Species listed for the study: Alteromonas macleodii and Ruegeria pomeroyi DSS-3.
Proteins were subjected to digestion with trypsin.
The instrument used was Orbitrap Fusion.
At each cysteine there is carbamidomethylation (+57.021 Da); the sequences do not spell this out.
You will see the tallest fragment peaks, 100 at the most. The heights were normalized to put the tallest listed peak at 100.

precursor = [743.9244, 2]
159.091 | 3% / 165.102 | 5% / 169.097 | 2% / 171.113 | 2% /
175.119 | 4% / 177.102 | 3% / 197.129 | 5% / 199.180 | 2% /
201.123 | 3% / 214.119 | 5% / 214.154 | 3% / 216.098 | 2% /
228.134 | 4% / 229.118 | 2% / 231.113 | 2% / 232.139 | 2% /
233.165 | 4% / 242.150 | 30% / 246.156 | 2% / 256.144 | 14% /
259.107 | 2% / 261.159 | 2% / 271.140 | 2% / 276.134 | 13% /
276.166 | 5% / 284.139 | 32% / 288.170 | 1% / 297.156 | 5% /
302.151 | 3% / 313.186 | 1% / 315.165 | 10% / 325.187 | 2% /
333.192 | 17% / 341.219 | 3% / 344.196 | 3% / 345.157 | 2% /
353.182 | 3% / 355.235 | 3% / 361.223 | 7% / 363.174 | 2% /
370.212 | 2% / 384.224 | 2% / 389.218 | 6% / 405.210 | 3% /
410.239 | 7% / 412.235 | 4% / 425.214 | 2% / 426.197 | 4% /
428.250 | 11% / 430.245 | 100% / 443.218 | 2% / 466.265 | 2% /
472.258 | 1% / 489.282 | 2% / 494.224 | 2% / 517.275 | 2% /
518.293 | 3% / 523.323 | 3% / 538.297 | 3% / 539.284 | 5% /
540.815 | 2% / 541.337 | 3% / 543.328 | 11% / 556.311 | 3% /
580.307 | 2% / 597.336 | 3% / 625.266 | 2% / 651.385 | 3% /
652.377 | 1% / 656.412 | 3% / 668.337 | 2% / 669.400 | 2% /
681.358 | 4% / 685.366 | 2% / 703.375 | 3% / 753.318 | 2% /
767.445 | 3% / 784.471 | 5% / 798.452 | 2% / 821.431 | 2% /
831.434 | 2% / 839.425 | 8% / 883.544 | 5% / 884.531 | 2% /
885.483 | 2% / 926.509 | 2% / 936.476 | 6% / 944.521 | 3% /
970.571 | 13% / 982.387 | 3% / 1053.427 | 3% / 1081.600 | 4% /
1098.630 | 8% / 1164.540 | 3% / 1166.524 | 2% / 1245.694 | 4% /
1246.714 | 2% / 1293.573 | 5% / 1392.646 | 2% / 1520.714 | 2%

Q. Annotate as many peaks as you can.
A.
  333.192 y2 +WK
  430.245 y3 +P
  543.328 y4 +I
  656.412 y5 +L
  784.471 y6 +Q
  883.544 y7 +V
  970.571 y8 +S
  1098.630 y9 +Q
  1245.694 y10 +F
  242.150 b3 +AGL
  389.218 b4 +F
  517.275 b5 +Q
  703.375 b7 +SV
  831.434 b8 +Q
  944.521 b9 +L
  412.235 y3-H2O
  767.445 y6-NH3
  384.224 y6-NH3(2+)
  1081.600 y9-NH3
  540.815 y9-H2O(2+)
  685.366 b7-H2O
  926.509 b9-H2O
  214.154 a3
  361.223 a4
  489.282 a5
  171.113 internal GL
  216.098 internal QS
  228.134 internal VQ
  233.165 internal LF-CO
  256.144 internal PW-CO
  261.159 internal LF
  276.134 internal FQ
  284.139 internal PW
  297.156 internal QSV-H2O
  315.165 internal QSV
  341.219 internal VQL
  355.235 internal QLI
  428.250 internal SVQL
  159.091 immonium W

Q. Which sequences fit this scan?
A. AGLFQSVQLIPWK (confident, 99%)
Probably co-isolated: GFQGDTLASALLANDQMMMGR/3 at m/z 743.01, with y1 175.119, y2 232.139, y4 494.224, y6 753.318, y8 982.387, y9 1053.427